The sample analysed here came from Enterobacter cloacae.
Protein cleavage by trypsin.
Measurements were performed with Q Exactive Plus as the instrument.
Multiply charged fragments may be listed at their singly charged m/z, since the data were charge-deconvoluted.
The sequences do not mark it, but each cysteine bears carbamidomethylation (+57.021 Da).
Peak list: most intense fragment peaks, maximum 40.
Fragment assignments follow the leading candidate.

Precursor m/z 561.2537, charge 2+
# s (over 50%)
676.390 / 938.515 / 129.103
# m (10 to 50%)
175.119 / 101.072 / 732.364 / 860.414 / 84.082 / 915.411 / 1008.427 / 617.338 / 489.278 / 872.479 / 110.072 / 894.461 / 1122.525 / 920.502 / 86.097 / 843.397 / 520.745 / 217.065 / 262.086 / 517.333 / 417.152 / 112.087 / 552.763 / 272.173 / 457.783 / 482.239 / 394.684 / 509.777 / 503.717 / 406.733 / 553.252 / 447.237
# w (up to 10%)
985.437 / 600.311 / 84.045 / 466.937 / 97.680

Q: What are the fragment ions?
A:
- 175.119: y_1
- 489.278: y_4
- 617.338: y_5
- 732.364: y_6
- 262.086: b_2
- 600.311: y_5-17
- 843.397: y_7-17
- 84.045: immonium Q-17
- 101.072: immonium Q
- 112.087: immonium R-17

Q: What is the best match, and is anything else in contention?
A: M(ox)NQDQNTVR
Reliability: 0.99

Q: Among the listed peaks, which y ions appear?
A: y1, y4, y5 and y6.